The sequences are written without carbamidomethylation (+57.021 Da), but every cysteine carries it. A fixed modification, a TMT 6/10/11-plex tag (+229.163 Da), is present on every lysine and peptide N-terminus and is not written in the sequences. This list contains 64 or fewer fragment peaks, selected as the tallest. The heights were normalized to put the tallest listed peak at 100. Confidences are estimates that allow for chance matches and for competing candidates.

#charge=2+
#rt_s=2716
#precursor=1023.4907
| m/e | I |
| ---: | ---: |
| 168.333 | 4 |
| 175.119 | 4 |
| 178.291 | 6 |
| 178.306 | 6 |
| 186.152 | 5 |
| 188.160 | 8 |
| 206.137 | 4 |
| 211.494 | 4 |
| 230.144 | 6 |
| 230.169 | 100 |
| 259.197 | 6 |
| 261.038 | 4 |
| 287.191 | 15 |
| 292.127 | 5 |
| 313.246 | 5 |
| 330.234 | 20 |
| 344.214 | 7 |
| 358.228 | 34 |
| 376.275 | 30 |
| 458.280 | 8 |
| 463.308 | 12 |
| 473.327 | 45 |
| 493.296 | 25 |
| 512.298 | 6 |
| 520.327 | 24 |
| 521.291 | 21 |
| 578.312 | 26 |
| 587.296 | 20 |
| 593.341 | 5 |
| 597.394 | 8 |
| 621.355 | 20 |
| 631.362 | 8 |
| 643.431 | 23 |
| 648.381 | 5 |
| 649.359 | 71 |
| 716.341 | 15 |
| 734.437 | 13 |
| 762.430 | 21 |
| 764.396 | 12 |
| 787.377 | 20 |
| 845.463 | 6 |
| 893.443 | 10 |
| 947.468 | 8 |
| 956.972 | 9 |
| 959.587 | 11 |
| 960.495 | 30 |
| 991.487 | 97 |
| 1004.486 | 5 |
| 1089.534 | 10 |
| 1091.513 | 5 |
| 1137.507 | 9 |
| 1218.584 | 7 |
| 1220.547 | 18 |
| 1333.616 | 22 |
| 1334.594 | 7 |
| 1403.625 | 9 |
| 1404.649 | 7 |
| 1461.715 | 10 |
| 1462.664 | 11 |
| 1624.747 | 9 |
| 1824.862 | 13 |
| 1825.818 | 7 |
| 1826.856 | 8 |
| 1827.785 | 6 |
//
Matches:
1) GAYGALM[Oxidation]DEEDEGSK: very high
Modifications: oxidation on M7 | Theoretical neutral mass: 2044.9665 Da | Matched intensity: 57% | Bonds covered: 11 of 14 | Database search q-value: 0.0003 | Stretches of unproven order: A5-L6, D8-E9, D11-E12
Fragment annotation:
  230.169 intact tag
  259.197 a1
  287.191 b1
  292.127 AYG internal
  330.234 a2
  358.228 b2
  376.275 y1
  463.308 y2
  493.296 a3
  520.327 y3
  521.291 b3
  578.312 b4
  631.362 y4-18
  734.437 a6
  762.430 b6
  764.396 y5
  893.443 y6
  960.495 b8-64
  991.487 precursor-64(2+)
  1089.534 b9-64
  1137.507 y8
  1218.584 b10-64
  1220.547 y9-64
  1333.616 b11-64
  1624.747 y13-64

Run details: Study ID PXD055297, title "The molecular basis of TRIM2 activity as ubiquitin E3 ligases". Species in the dataset: Homo sapiens and Mus musculus. Lysis, reduction/alkylation, SP3 trypsin digestion, TMT isobaric labelling, pooling, offline high pH reversed-phase fractionation; nanoLC C18 with DDA on Orbitrap Fusion Lumos, positive mode. Peptides were generated by digestion with trypsin. Fragmentation method: HCD.